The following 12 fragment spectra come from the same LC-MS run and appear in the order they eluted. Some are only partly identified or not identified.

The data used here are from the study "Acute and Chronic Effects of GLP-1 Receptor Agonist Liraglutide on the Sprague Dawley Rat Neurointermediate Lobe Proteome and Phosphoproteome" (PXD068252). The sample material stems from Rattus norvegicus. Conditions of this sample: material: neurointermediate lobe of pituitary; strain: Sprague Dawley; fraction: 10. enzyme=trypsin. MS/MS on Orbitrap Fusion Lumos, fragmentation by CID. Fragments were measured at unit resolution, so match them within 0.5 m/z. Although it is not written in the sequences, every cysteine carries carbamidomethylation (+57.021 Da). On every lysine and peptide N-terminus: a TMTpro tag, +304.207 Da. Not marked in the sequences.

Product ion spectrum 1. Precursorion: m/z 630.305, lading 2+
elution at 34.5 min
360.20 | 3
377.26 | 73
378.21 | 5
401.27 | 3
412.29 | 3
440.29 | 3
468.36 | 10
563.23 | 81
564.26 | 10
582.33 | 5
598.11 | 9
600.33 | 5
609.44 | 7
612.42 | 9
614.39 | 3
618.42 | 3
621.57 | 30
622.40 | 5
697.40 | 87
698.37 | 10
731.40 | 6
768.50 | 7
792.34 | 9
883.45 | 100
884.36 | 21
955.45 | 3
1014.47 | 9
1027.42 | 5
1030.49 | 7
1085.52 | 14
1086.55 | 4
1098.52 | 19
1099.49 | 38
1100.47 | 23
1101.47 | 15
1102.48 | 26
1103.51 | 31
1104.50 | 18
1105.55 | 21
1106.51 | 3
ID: YNDADMAR - 99%
Peak labels: 360.20 = y3-NH3 | 377.26 = y3 | 378.21 = y3+i | 440.29 = a1 | 468.36 = b1 | 563.23 = y5 | 582.33 = b2 | 621.57 = prec-H2O(2+) | 697.40 = b3 | 698.37 = b3+i | 768.50 = b4 | 792.34 = y7 | 883.45 = b5 | 884.36 = b5+i | 1014.47 = b6 | 1085.52 = b7 | 1086.55 = b7+i

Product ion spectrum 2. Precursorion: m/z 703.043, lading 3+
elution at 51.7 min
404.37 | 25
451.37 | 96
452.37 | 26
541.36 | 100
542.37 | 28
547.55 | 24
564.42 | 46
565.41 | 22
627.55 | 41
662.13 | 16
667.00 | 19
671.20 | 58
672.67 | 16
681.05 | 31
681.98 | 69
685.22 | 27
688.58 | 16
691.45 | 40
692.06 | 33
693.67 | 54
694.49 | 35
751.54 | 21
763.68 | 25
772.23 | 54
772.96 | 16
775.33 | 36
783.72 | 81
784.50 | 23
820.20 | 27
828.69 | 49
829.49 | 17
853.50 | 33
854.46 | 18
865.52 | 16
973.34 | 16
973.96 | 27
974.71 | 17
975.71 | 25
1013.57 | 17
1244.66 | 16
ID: VHPLNNNCCEIK with an M+1 precursor - 99%
Peak labels: 404.37 = b1 | 451.37 = y1 | 452.37 = y1+i | 541.36 = b2 | 542.37 = b2+i | 547.55 = b7(2+) | 564.42 = y2 | 565.41 = y2+i | 627.55 = b8(2+) | 693.67 = y3 | 751.54 = b4 | 772.23 = b10(2+) | 783.72 = y10(2+) | 828.69 = b11(2+) | 853.50 = y4 | 854.46 = y4+i | 865.52 = b5 | 1013.57 = y5

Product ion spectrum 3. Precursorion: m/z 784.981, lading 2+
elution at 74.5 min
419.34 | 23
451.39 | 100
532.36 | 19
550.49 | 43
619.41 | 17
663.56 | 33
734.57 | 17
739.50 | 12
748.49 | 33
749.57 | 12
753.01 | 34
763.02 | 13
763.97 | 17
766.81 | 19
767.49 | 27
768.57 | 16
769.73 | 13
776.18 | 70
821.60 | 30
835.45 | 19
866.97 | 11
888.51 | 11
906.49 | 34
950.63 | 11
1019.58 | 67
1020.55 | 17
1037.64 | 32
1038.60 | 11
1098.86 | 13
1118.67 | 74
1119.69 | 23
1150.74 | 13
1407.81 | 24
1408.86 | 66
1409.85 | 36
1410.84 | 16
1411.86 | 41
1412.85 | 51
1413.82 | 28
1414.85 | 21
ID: NLSESALVK - 99%
Peak labels: 419.34 = b1 | 451.39 = y1 | 532.36 = b2 | 550.49 = y2 | 619.41 = b3 | 663.56 = y3 | 734.57 = y4 | 748.49 = b4 | 749.57 = b4+i | 776.18 = prec-H2O(2+) | 821.60 = y5 | 835.45 = b5 | 888.51 = b6-H2O | 906.49 = b6 | 950.63 = y6 | 1019.58 = b7 | 1020.55 = b7+i | 1037.64 = y7 | 1038.60 = y7+i | 1118.67 = b8 | 1119.69 = b8+i | 1150.74 = y8

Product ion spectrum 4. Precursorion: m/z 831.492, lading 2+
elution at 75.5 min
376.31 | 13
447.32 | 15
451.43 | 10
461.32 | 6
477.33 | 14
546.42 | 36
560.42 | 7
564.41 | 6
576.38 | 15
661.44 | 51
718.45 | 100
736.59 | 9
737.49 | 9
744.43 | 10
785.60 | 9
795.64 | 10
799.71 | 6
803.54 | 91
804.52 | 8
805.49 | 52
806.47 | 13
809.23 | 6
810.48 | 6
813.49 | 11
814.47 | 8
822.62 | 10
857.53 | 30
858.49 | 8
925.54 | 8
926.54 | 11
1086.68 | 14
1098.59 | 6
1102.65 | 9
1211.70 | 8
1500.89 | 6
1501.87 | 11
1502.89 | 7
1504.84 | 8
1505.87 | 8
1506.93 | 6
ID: GVVYSDTALK with an M+1 precursor - 75%; else GDLFVFDLK - 5%; else something unlisted - 20%
Peak labels (top candidate): 451.43 = y1 | 461.32 = b2 | 546.42 = y2-H2O | 560.42 = b3 | 564.41 = y2 | 736.59 = y4 | 810.48 = b5 | 925.54 = b6

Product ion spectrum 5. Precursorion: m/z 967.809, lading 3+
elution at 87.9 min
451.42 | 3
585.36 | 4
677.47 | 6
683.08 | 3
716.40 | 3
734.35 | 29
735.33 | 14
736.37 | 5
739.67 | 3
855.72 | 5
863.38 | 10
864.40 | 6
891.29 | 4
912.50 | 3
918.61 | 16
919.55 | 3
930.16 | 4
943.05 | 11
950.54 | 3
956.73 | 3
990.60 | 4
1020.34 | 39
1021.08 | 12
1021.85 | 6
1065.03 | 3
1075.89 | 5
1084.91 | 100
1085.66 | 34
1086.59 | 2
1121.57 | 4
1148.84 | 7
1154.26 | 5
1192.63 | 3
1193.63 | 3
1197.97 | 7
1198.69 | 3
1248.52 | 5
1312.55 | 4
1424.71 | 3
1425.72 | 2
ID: LNEGNSAMAN[Deamidated]GIEKEPETQEM - 90%
Peak labels: 683.08 = b11(2+) | 716.40 = y6-H2O | 734.35 = y6 | 735.33 = y6+i | 739.67 = b12(2+) | 855.72 = y12(2+) | 863.38 = y7 | 864.40 = y7+i | 956.73 = y14(2+) | 990.60 = b7 | 1020.34 = b14(2+) | 1084.91 = b15(2+) | 1121.57 = b8 | 1192.63 = b9 | 1193.63 = b9+i | 1197.97 = b17(2+) | 1424.71 = y9 | 1425.72 = y9+i

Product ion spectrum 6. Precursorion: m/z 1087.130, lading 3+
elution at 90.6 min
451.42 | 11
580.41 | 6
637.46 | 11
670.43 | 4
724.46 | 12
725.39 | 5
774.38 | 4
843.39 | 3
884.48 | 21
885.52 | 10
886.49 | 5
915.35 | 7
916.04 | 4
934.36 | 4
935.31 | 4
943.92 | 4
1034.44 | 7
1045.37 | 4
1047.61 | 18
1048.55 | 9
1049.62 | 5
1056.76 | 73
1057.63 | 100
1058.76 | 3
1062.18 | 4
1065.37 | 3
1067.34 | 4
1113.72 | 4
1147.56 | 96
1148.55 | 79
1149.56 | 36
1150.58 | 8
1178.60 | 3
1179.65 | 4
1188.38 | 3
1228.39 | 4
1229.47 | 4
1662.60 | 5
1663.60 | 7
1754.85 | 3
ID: YEYCNIPECEEECMYCSGEK with an M+1 precursor - 99%
Peak labels: 451.42 = y1 | 580.41 = y2 | 637.46 = y3 | 724.46 = y4 | 725.39 = y4+i | 884.48 = y5 | 885.52 = y5+i | 934.36 = y12-H2O(2+) | 1034.44 = b5 | 1047.61 = y6 | 1048.55 = y6+i | 1056.76 = y14(2+) | 1147.56 = b6 | 1148.55 = b6+i | 1178.60 = y7 | 1662.60 = b10

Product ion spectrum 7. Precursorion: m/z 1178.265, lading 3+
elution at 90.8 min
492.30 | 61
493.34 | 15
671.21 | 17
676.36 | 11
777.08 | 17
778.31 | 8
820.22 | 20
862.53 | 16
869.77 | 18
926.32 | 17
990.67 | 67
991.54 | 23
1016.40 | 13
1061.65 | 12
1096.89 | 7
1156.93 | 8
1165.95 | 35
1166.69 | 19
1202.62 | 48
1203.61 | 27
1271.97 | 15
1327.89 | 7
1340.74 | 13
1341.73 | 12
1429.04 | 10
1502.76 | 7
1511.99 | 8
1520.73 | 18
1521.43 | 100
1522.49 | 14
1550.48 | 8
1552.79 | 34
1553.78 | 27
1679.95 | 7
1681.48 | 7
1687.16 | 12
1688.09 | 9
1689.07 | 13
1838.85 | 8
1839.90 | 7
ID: ELEGEQ[Deamidated]PDGLEHVLEPDTEKADGPYR - 55%; else ELEGEQPDGLEHVLEPDTEKADGPYR with an M+1 precursor - 35%
Peak labels (top candidate): 492.30 = y4 | 493.34 = y4+i | 671.21 = y9(2+) | 676.36 = b3 | 777.08 = y11(2+) | 862.53 = b5 | 869.77 = b13(2+) | 926.32 = b14(2+) | 1016.40 = y15(2+) | 1096.89 = b17(2+) | 1165.95 = y18(2+) | 1271.97 = y20(2+) | 1340.74 = y9 | 1341.73 = y9+i | 1429.04 = y23(2+) | 1502.76 = b11 | 1521.43 = b22(2+) | 1550.48 = y25(2+) | 1552.79 = y11 | 1553.78 = y11+i | 1679.95 = b25(2+)

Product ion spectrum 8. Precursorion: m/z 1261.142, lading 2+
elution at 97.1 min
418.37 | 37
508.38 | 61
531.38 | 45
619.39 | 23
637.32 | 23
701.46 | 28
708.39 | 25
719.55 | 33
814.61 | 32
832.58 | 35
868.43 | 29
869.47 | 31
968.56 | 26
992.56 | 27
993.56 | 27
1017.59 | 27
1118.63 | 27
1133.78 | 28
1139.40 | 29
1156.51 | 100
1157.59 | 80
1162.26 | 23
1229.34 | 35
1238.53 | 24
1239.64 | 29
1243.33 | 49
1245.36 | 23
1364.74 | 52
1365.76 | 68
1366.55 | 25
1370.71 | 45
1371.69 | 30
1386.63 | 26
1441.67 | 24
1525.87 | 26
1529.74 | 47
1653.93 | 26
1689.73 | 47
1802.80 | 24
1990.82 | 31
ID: LLSTLCSADVCQ[Deamidated]CAEGK - 60%; else LLSTLCSADVCQCAEGK with an M+1 precursor - 30%
Peak labels (top candidate): 418.37 = b1 | 508.38 = y2 | 531.38 = b2 | 619.39 = y3-H2O | 637.32 = y3 | 701.46 = b4-H2O | 708.39 = y4 | 719.55 = b4 | 814.61 = b5-H2O | 832.58 = b5 | 868.43 = y5 | 992.56 = b6 | 1157.59 = y7 | 1238.53 = y8-H2O | 1239.64 = y8-NH3 | 1364.74 = b10 | 1371.69 = y9 | 1529.74 = y11 | 1653.93 = b12 | 1689.73 = y12 | 1802.80 = y13 | 1990.82 = y15

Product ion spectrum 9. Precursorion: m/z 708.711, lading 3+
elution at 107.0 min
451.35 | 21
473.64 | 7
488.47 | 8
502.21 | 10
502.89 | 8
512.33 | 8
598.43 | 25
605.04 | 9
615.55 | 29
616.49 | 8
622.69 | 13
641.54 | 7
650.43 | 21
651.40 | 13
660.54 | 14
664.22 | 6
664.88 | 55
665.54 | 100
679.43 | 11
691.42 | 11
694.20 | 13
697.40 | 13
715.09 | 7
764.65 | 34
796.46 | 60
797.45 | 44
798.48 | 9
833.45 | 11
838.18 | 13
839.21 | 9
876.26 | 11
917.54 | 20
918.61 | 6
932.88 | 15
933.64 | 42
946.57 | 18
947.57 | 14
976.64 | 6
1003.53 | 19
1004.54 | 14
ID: AVDQDLGPEVPPENVLGA - 90%
Peak labels: 615.55 = b9(2+) | 664.88 = b10(2+) | 796.46 = y8 | 833.45 = b5 | 932.88 = b15(2+) | 946.57 = b6 | 947.57 = b6+i | 1003.53 = b7 | 1004.54 = b7+i

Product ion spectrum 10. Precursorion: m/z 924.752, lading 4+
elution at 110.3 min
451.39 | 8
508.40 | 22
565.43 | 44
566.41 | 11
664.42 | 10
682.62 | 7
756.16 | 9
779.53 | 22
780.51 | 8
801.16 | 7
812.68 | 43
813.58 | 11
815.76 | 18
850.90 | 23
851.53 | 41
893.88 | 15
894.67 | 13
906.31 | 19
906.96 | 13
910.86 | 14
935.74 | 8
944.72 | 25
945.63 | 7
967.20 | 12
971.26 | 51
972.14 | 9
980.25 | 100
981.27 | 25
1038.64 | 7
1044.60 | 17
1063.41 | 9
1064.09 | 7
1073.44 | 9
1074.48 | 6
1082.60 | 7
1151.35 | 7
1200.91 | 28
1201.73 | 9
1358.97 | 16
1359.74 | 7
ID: GPDKDIEFIYTAPSSAVCGVSLDVGGK with an M+1 precursor - 99%
Peak labels: 451.39 = y1 | 508.40 = y2 | 565.43 = y3 | 566.41 = y3+i | 664.42 = y4 | 682.62 = b7(2+) | 756.16 = b8(2+) | 779.53 = y5 | 780.51 = y5+i | 812.68 = b9(2+) | 944.72 = b11(2+) | 971.26 = b12-H2O(2+) | 980.25 = b12(2+) | 1151.35 = b16(2+) | 1200.91 = b17(2+) | 1358.97 = b20(2+)

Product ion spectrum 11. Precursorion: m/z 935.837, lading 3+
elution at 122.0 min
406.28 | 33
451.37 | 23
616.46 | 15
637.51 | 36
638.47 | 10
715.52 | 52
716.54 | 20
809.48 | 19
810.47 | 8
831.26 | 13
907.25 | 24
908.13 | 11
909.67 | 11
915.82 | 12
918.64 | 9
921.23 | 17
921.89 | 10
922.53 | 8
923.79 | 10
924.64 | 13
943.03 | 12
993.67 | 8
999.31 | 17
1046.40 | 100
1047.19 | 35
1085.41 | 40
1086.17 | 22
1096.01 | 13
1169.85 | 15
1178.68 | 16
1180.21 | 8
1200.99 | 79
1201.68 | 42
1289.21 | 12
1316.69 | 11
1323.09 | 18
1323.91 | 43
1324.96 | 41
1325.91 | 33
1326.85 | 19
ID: TPLVPGFECSGIVEALGDSVK with a sodium ion in place of a proton (+21.982 Da); the site is not settled - 40%; else something unlisted - 60%
Peak labels: 406.28 = b1 | 451.37 = y1 | 616.46 = b3 | 637.51 = y3 | 638.47 = y3+i | 715.52 = b4 | 716.54 = b4+i | 809.48 = y5 | 810.47 = y5+i | 831.26 = y13(2+) | 907.25 = b14(2+) | 922.53 = y6 | 993.67 = y7 | 999.31 = b16(2+) | 1046.40 = y17(2+) | 1085.41 = b18(2+) | 1096.01 = y18(2+) | 1200.99 = y20(2+)

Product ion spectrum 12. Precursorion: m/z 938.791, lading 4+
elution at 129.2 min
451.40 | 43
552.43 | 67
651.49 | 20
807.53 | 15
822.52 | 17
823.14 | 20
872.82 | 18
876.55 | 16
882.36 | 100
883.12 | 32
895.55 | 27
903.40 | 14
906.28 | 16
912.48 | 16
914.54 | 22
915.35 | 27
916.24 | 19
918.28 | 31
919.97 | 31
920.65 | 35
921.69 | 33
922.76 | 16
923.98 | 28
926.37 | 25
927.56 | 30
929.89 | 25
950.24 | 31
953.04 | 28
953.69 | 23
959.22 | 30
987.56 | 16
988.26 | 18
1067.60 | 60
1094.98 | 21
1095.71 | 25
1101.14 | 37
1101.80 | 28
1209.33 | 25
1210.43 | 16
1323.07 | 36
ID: GSPKPAVVEAVTTAGSQDIQVLVDEVTK with an M+1 precursor - 90%
Peak labels: 451.40 = y1 | 552.43 = y2 | 651.49 = y3 | 822.52 = b11(2+) | 895.55 = y5 | 918.28 = y14(2+) | 923.98 = b13(2+) | 950.24 = b14-H2O(2+) | 953.69 = y15(2+) | 959.22 = b14(2+) | 987.56 = b15(2+) | 1101.80 = y26(3+) | 1209.33 = b19(2+) | 1323.07 = b21(2+)